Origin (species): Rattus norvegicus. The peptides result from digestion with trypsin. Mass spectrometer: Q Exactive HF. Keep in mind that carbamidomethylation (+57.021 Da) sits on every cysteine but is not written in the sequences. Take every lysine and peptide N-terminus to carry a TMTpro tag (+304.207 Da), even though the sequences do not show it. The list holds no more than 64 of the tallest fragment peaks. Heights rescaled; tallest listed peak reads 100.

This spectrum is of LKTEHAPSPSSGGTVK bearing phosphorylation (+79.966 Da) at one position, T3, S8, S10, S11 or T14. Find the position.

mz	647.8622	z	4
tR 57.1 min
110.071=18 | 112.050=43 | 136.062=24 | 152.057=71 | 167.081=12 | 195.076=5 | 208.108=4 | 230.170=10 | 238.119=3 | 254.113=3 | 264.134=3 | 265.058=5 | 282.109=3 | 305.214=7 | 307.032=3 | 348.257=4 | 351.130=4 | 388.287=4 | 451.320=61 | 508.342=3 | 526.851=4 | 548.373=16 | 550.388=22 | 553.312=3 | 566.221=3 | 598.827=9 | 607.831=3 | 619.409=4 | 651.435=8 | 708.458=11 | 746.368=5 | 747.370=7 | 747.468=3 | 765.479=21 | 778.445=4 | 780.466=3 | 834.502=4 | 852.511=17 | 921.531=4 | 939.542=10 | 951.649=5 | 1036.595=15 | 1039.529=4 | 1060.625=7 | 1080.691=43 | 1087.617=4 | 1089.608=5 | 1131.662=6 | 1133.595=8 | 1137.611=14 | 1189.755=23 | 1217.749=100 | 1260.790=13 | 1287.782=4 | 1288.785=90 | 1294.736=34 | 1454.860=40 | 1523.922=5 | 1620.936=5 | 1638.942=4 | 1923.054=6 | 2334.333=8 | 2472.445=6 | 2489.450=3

Position of the modification: S8. Written out: LKTEHAPS(ph)PSSGGTVK. The evidence from y7 at 939.542 and y8 at 1036.595 fits S8 and not S10. For y6 at 852.511, y7 at 939.542 and y8 at 1036.595, S8 gives a match and placement on S11 gives none. Ion(s) b4 at 1080.691, b5 at 1217.749 and b6 at 1288.785: match for S8, no match for T3.

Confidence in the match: 99%
Identified fragments: 451.32 (y1) | 550.39 (y2) | 651.44 (y3) | 708.46 (y4) | 765.48 (y5) | 852.51 (y6) | 939.54 (y7) | 1036.60 (y8) | 951.65 (b3) | 1080.69 (b4) | 1217.75 (b5) | 1288.79 (b6) | 747.47 (y5-H2O) | 834.50 (y6-H2O) | 921.53 (y7-H2O) | 553.31 (y9-H3PO4²⁺) | 746.37 (y12-NH3²⁺) | 1454.86 (b8-H3PO4) | 1638.94 (b10-H3PO4) | 1189.76 (a5) | 1260.79 (a6) | 265.06 (internal PS(ph)) | 110.07 (imm H) | 305.21 (whole tag)